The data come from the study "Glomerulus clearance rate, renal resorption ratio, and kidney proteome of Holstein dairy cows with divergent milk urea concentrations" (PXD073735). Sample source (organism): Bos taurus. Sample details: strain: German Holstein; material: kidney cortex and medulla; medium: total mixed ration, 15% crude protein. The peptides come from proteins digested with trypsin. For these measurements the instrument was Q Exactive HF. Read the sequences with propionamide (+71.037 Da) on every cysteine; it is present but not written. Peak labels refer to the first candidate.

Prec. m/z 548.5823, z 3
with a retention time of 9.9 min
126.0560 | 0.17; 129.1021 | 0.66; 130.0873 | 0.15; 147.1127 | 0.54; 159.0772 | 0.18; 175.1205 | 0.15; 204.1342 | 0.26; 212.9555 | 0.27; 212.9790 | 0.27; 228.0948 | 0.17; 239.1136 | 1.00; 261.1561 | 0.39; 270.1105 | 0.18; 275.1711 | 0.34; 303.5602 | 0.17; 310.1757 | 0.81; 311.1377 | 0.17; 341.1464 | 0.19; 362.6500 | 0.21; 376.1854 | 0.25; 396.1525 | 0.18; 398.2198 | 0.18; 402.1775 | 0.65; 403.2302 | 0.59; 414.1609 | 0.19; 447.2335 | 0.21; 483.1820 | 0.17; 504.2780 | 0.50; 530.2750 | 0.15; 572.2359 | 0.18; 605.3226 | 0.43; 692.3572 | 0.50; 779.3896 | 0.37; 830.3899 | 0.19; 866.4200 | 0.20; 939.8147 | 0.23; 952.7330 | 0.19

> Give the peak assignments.
147.11,y1
204.13,y2
275.17,y3
403.23,y5
504.28,y6
605.32,y7
692.36,y8
779.39,y9
866.42,y10
129.10,y1-H2O
130.09,y1-NH3
270.11,b3-H2O
414.16,b5-H2O
572.24,b7-H2O
159.08,a2

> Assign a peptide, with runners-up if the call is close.
EGTGSSATSSSSTTGAAGK (high, 99%)

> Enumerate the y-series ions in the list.
y1, y2, y3, y5, y6, y7, y8, y9 and y10.

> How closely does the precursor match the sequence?
The theoretical m/z is 548.5833, which gives an error of -1.9 ppm.

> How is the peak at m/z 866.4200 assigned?
Ion y10 is the peak at m/z 866.4200: the last 10 residues (SSSTTGAAGK), charge 1+.

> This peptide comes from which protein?
Eukaryotic translation initiation factor 3 subunit H (EIF3H, Q56JZ5), residues 6 to 24.